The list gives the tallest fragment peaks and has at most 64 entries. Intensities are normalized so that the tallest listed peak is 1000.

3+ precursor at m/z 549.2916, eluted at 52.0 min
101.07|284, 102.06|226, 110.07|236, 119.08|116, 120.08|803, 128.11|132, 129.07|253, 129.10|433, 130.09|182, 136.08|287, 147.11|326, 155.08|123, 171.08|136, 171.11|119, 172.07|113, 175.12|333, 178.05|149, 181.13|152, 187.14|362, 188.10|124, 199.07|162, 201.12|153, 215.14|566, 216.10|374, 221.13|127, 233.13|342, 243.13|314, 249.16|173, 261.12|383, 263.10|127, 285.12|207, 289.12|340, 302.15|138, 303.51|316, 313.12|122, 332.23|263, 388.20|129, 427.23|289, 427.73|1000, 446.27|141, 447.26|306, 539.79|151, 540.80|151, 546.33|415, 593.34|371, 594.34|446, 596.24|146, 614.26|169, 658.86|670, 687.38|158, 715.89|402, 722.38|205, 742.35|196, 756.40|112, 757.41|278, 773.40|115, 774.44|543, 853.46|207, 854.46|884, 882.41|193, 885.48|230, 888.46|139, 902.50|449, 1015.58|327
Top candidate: TNGGPGFLQDVLDGKK - very strong, 98%
Formula: C72H116N20O24 | Theoretical neutral mass: 1644.8471 Da | Error: +3.5 ppm | Share of listed intensity explained: 38% | Bond coverage: 9 of 15 | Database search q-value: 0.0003 | Protein: Raffinose/stachyose/melibiose transport system substrate-binding protein (DFP98_14736, A0A3D9HYU5) | Neutral mass: 1644.853 Da | Residues the ladder does not order: T1-N2, P5-F7, D10-L12, G14-K15
Explained peaks:
120.08	imm(F)
658.86	y12++
774.44	y7
902.50	y8
129.10	y1-H2O
715.89	y14++
216.10	b2
1015.58	y9
147.11	y1
447.26	y4
101.07	imm(Q)
757.41	y7-NH3
332.23	y3
885.48	y8-NH3
130.09	y1-NH3
614.26	b7-NH3
199.07	b2-NH3
687.38	y13++
302.15	int(PGF)
188.10	a2
313.12	b4-NH3

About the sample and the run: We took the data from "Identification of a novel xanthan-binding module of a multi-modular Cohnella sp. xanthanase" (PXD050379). Sample origin: Cohnella sp. The sample: strain: 56 VKM B-36720; genome: JAZDQE000000000; material: culture supernatant (secretome); extract: in-gel tryptic digest. Proteolysis was carried out with trypsin. The measurements used Q Exactive HF as the mass spectrometer and HCD for fragmentation.